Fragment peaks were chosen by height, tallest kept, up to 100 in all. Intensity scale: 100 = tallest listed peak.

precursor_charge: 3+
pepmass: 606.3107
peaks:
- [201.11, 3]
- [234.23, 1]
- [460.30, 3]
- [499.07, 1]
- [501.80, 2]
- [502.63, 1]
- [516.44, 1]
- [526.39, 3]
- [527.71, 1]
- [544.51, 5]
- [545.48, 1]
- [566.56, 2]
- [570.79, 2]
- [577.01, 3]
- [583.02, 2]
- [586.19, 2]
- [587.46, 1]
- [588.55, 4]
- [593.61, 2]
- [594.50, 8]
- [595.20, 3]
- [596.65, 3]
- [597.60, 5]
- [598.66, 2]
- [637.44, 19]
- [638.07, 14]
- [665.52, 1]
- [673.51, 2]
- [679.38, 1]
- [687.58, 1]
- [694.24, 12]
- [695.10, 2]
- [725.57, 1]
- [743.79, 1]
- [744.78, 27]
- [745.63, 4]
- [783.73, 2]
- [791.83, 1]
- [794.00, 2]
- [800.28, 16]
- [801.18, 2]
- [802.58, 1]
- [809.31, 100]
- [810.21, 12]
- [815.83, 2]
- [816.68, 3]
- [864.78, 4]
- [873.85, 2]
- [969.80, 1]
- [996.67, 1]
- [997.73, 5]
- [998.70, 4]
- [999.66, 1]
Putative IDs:
  AEETLAAETVDKVPESK 99%
Mods: none
Molecular formula: C77H129N19O31
Mass error: +0.0 ppm
Share of listed intensity explained: 63%
Cleavages seen: 7 of 16
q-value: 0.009
Measured neutral mass: 1815.910 Da
Order not fixed by the main ion series: E8-V13, P14-K17
Ions assigned:
mz,ion
201.11,b2
460.30,y4
526.39,b5-H2O
544.51,b5
545.48,b5 M+1
566.56,y10++
637.44,y12++
694.24,y13++
744.78,y14++
800.28,y15-H2O++ or y15-NH3++
809.31,y15++
873.85,y16++

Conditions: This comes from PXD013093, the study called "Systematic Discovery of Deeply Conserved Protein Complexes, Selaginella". The sample under study is from Selaginella moellendorffii. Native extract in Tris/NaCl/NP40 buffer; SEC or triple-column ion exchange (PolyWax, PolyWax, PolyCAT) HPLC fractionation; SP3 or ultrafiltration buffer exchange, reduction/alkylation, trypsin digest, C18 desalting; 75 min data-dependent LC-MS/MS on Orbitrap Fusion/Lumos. Sample conditions: run type: fraction series; material: green tissue; extract: native protein extract, size exclusion chromatography; fraction: SEC fraction 04. The digest was prepared with trypsin. Data were collected on Orbitrap Fusion Lumos. MS2 resolution: low (0.5 m/z tolerance).